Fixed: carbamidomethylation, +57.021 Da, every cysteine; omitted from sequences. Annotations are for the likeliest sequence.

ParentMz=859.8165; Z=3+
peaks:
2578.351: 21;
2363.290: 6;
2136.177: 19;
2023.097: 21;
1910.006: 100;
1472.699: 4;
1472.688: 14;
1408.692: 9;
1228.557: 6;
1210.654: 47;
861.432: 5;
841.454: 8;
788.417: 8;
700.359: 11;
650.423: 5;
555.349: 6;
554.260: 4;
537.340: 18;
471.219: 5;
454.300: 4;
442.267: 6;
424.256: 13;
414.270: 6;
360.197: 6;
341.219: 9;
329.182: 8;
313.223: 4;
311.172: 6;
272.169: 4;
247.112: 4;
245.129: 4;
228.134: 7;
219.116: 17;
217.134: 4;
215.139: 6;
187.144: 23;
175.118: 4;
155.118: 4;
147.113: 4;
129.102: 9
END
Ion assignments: 175.118 y1+ +R; 360.197 y4+ +GAG; 1210.654 y13+; 1910.006 y20+; 2023.097 y21+ +L; 2136.177 y22+ +L; 2363.290 y25+ +GGI; 215.139 b2+ +TI; 329.182 b4+ +GG; 442.267 b5+ +I; 555.349 b6+ +L; 311.172 b4-H2O+; 424.256 b5-H2O+; 537.340 b6-H2O+; 650.423 b7-H2O+; 187.144 a2+; 414.270 a5+; 228.134 internal-IGG; 341.219 internal-IGGI; 471.219 internal-PSSAQ
First choice: TIGGILLPSSAQTKPQGGEIVAVGAGR 90%
Chemical formula: C112H193N33O36
Calculated monoisotopic mass: 2576.4286 Da
Explained intensity: 69%
Cleavages seen: 8 of 26
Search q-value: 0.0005
Protein: 20 kDa chaperonin, chloroplastic (LOC100837856, I1H026)
Protein's organism: Brachypodium distachyon
Observed mass: 2576.428 Da
Residues whose order the peaks leave open: T1-I2, P8-K14, P15-V23, G24-G26

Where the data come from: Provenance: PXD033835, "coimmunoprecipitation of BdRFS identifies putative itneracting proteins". Derived from Brachypodium distachyon. The sample: material: leaf; health: healthy; extract: co-immunoprecipitation eluate, in-gel trypsin digest. Enzyme used for proteolysis: trypsin. Instrument for these spectra: Q Exactive HF. Multiply charged fragments may be listed at their singly charged m/z, since the data were charge-deconvoluted.